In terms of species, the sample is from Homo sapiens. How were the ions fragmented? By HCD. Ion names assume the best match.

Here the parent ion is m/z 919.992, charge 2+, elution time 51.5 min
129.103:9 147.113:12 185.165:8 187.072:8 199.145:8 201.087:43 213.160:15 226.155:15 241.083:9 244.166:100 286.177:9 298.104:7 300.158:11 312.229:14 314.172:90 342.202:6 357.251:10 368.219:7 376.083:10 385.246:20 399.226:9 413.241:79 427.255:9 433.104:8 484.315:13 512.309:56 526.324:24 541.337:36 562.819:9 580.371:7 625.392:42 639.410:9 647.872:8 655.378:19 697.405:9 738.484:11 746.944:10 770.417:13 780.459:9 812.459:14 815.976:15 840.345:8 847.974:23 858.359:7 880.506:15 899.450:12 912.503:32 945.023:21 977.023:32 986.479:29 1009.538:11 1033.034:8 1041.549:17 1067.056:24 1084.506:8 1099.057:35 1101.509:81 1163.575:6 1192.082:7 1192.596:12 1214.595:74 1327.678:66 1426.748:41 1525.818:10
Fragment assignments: 147.113 [y_1] | 244.166 [y_2] | 357.251 [y_3] | 541.337 [y_5] | 655.378 [y_6] | 899.450 [y_8] | 986.479 [y_9] | 1101.509 [y_10] | 1214.595 [y_11] | 1327.678 [y_12] | 1426.748 [y_13] | 1525.818 [y_14] | 201.087 [b_2] | 314.172 [b_3] | 413.241 [b_4] | 512.309 [b_5] | 625.392 [b_6] | 738.484 [b_7] | 129.103 [y_1-18] | 226.155 [y_2-18] | 427.255 [y_4-17] | 286.177 [a_3] | 385.246 [a_4] | 484.315 [a_5] | 185.165 [internal IV-28] | 199.145 [internal VV] | 213.160 [internal IV] | 312.229 [internal IVV] | 342.202 [internal EIV]
ID: AEIVVLLDSEDNPSLPK
Estimated confidence: 0.99
PTMs: none; Elemental formula: C81H135N19O29; Calculated monoisotopic mass: 1837.9673 Da; Protein: Spindlin interactor and repressor of chromatin-binding protein (SPINDOC, Q9BUA3); Protein's organism: Homo sapiens; Precursor neutral mass: 1837.969 Da; Residues whose order the peaks leave open: A1-E2, E10-D11, P13-S14